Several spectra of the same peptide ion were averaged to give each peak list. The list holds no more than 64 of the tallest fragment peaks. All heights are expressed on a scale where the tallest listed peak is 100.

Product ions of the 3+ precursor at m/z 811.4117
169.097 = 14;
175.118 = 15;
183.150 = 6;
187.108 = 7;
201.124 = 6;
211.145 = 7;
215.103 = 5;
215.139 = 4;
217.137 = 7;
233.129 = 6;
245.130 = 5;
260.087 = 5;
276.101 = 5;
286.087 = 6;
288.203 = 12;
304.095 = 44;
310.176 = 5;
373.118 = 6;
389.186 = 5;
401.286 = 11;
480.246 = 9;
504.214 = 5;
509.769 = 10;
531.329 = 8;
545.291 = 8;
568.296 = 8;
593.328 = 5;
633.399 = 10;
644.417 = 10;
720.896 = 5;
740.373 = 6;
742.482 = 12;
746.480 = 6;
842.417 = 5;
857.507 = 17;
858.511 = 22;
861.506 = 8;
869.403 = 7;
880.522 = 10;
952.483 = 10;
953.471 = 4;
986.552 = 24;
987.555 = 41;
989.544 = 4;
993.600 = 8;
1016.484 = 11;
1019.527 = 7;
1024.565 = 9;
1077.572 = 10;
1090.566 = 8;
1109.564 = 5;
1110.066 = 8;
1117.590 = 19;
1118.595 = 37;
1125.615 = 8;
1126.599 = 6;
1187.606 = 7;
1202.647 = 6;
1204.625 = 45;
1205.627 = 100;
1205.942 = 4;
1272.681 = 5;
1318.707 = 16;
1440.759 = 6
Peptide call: VDPYLRPLYDALFEM(ox)LGFEK (confidence 0.90)
Mods: oxidation on M15
Protein: PhoH-like protein (ybeZ, P0A9K3)
Organism: Escherichia coli
Order not shown by the fragments: V1-D2, P3-Y9, D10-L12, G17-K20
Marked peaks: 480.25 y4 | 593.33 y5 | 740.37 y6 | 869.40 y7 | 1016.48 y8 | 1109.56 y18^2 | 215.10 b2 | 1117.59 b9 | 952.48 y8-CH4SO | 1077.57 y18-CH4SO^2 | 187.11 a2 | 953.47 y8-CH4SO M+1 | 1110.07 y18^2 M+1

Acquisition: Derived from Escherichia coli. Fragment ions were generated by HCD.